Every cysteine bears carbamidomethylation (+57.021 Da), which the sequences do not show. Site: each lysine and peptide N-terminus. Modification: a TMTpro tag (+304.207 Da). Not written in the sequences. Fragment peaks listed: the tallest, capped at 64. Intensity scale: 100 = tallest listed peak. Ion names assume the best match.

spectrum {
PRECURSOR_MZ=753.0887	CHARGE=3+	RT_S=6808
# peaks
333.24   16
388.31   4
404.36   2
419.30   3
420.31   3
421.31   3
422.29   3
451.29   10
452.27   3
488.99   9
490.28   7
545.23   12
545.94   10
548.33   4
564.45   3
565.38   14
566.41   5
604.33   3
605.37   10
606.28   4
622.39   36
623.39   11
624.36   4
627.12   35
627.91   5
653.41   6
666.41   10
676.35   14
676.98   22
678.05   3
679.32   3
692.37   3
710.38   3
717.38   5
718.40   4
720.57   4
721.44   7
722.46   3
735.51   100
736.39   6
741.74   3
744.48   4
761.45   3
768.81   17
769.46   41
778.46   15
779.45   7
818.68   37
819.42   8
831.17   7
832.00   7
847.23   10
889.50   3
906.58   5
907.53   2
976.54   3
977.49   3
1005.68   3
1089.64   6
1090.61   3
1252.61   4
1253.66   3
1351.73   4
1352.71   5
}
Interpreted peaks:
mz,ion
451.29,y1 +K
565.38,y2 +N
622.39,y3 +G
721.44,y4 +V
778.46,y5 +G
906.58,y6 +Q
1005.68,y7 +V
717.38,b4
976.54,b6 +CV
488.99,b6^2
1089.64,b7 +L
545.23,b7^2
1252.61,b8 +Y
627.12,b8^2
1351.73,b9 +V
676.35,b9^2
768.81,b11^2 +QG
818.68,b12^2 +V
847.23,b13^2 +G
548.33,y2-NH3
605.37,y3-NH3
761.45,y5-NH3
889.50,y6-NH3
452.27,y1 iso1
566.41,y2 iso1
606.28,y3-NH3 iso1
623.39,y3 iso1
722.46,y4 iso1
779.45,y5 iso1
907.53,y6 iso1
1090.61,b7 iso1
1253.66,b8 iso1
Best candidate: SDPICVLYVQGVGNK, probability 99%
Modified residues: only the fixed ones
Molecular formula: C88[13C]14H167N21[15N]4O29S
Calculated mass: 2256.2433 Da
Mass error: +0.4 ppm
Intensity explained: 50%
Backbone bonds with an ion: 10 of 14
Protein match: Copine-8 (CPNE8, Q86YQ8)
Species: Homo sapiens

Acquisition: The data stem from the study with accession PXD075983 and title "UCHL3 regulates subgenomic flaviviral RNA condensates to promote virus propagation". This sample is of Homo sapiens origin. Sample conditions: strain: HEK293; material: streptavidin pulldown of cell lysate; extract: biotinylated proteins (BASU proximity labelling, streptavidin enrichment); mixed conditions: ZIKV sfRNA-BoxB or control RNA motif, Zika virus or mock infection. Proteins were cut into peptides with trypsin. Mass spectrometer Q Exactive HF, fragmentation CID. MS2 resolution: low (0.5 m/z tolerance).